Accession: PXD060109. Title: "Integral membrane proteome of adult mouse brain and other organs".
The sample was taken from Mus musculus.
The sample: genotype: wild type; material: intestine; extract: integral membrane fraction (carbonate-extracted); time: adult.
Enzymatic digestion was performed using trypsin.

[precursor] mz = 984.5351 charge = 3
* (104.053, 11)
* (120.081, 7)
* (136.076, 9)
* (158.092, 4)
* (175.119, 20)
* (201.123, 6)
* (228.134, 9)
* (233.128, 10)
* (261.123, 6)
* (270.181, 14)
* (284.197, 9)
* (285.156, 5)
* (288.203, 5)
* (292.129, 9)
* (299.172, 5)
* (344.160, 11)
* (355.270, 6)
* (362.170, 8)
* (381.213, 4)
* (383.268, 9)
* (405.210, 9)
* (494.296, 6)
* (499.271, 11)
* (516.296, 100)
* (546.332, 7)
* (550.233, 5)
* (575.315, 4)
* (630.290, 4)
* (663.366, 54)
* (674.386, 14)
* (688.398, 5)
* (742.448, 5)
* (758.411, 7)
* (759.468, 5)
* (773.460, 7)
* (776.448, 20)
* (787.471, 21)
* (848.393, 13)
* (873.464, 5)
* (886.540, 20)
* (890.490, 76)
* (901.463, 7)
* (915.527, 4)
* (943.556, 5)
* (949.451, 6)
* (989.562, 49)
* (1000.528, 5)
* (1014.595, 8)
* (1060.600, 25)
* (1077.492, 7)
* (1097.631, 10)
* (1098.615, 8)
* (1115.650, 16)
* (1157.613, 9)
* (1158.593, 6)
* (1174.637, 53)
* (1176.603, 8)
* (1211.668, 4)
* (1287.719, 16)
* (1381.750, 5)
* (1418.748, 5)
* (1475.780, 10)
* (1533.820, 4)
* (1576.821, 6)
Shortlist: {"VGLLYQLVGATPYTGMLNAVNLFPMLR": 0.99}
PTMs: none | Calculated mass: 2950.5813 Da | Error: +0.7 ppm | Bond coverage: 22 of 26 | Protein's organism: Mus musculus | Observed mass: 2950.583 Da | Residues the ladder does not order: V1-L3, P12-Y13, P24-M25
What each peak is: 175.119 is y_1+, 288.203 is y_2+, 516.296 is y_4+, 663.366 is y_5+, 776.448 is y_6+, 890.490 is y_7+, 989.562 is y_8+, 1060.600 is y_9+, 1174.637 is y_10+, 1287.719 is y_11+, 1418.748 is y_12+, 1475.780 is y_13+, 1576.821 is y_14+, 270.181 is b_3+, 383.268 is b_4+, 546.332 is b_5+, 674.386 is b_6+, 787.471 is b_7+, 886.540 is b_8+, 943.556 is b_9+, 1014.595 is b_10+, 1115.650 is b_11+, 1533.820 is b_15+, 158.092 is y_1-NH3+, 499.271 is y_4-NH3+, 873.464 is y_7-NH3+, 1157.613 is y_10-NH3+, 1097.631 is b_11-H2O+, 1098.615 is b_11-NH3+, 355.270 is a_4+, 228.134 is LN internal, 233.128 is PY-CO internal, 261.123 is PY internal, 284.197 is GLL internal, 285.156 is NAV internal, 292.129 is YQ internal, 299.172 is LNA internal, 344.160 is TPY-H2O internal, 362.170 is TPY internal, 405.210 is LYQ internal, 550.233 is PYTGM internal, 104.053 is immonium M, 120.081 is immonium F, 136.076 is immonium Y